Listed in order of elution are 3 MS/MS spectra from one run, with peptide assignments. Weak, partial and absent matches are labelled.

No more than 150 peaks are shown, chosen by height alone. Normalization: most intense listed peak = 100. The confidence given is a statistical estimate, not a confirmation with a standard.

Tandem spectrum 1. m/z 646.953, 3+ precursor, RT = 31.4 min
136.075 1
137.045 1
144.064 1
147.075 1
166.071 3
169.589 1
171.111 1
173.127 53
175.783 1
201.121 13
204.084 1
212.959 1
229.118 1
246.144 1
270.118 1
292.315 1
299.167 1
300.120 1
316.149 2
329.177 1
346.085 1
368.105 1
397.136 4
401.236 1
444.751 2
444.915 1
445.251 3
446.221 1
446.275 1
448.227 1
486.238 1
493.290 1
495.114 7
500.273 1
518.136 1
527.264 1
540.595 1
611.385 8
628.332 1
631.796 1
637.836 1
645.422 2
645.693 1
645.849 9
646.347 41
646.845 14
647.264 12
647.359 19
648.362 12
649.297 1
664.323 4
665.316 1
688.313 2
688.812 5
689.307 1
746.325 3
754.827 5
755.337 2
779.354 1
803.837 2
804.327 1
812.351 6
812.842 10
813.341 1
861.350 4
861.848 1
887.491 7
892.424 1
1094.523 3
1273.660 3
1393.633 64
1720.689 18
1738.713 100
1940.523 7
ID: SIDDDPSDTTIDHTRHN (very likely, 90%)
Calculated mass: 1937.8351 Da
Share of listed intensity explained: 60%
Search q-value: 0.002
What each peak is: 173.127 (a2), 201.121 (b2), 229.118 (internal ID), 270.118 (y2), 316.149 (b3), 346.085 (internal DDD), 527.264 (y4), 664.323 (y5), 688.313 (y12-H2O^2), 688.812 (y12-NH3^2), 689.307 (y12-NH3^2 iso1), 746.325 (y13-NH3^2), 754.827 (y13^2), 779.354 (y6), 803.837 (y14-NH3^2), 812.351 (y14^2), 861.350 (y15-NH3^2), 861.848 (y15-NH3^2 iso1), 892.424 (y7), 1094.523 (y9), 1393.633 (y12), 1720.689 (y15-H2O), 1738.713 (y15)

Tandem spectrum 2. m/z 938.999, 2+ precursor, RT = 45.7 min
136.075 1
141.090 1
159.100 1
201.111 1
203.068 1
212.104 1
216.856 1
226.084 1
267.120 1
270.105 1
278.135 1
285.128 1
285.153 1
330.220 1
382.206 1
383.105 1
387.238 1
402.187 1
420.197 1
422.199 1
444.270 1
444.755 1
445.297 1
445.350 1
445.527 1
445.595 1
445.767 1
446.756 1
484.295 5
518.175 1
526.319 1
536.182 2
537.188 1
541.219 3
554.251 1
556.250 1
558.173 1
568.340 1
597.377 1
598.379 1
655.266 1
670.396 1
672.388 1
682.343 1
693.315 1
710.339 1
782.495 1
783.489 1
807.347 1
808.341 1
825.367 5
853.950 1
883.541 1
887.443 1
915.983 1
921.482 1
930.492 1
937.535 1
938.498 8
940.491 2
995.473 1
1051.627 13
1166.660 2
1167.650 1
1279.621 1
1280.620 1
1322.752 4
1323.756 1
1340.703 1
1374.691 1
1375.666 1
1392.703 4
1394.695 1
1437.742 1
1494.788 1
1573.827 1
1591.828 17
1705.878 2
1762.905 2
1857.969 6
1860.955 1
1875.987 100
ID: LGNPGDGVDPATGKLPGGRV (toss-up, 60%)
What each peak is: 285.153 (b3), 382.206 (b4), 422.199 (b5-NH3), 554.251 (b6), 693.315 (b8-NH3), 710.339 (b8), 808.341 (b9-NH3), 825.367 (b9), 853.950 (y18^2), 930.492 (precursor-NH3^2), 1279.621 (b14), 1280.620 (b14 iso1), 1374.691 (b15-H2O), 1375.666 (b15-NH3), 1392.703 (b15)

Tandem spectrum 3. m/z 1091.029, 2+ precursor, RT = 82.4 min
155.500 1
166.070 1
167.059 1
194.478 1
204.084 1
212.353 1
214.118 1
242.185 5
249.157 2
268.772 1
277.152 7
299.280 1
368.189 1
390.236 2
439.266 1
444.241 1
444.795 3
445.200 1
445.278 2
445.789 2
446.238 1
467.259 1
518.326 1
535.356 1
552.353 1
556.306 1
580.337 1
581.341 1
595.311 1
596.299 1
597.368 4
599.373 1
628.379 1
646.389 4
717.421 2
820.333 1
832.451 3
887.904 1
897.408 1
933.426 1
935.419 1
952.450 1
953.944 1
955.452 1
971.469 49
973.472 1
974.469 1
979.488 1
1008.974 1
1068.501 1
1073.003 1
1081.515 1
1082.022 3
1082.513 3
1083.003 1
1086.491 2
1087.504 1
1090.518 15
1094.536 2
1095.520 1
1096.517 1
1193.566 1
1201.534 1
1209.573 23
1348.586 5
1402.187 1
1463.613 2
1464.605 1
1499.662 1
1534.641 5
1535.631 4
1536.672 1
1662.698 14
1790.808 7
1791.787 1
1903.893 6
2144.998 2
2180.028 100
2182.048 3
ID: LYLKQADFDDPRMFTSSF (very likely, 90%)
Calculated mass: 2180.0248 Da
Share of listed intensity explained: 16%
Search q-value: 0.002
What each peak is: 249.157 (a2), 277.152 (b2), 390.236 (b3), 518.326 (b4), 628.379 (b5-H2O), 646.389 (b5), 717.421 (b6), 832.451 (b7), 1082.022 (precursor-H2O^2), 1094.536 (b9), 1209.573 (b10), 1791.787 (y15)

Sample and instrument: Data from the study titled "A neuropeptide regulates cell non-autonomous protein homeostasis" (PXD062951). Sample from Caenorhabditis elegans. The study asks how activating the endoplasmic reticulum unfolded protein response in glia signals to peripheral tissues in C. elegans, and which neuropeptides are involved. Endogenous neuropeptides were profiled in day 2 adult worms from different strains, with ten replicates per strain, alongside genetic screens that pointed to FLP-17. Recorded for this sample: material: whole worms (adult hermaphrodites); time: day 2 of adulthood; medium: liquid culture with E. coli OP50; extract: methanol/water/acetic acid peptide extract, delipidated, size-excluded, C18 desalted. Prep note: protease digestion skipped. Instrument for these spectra: Q Exactive.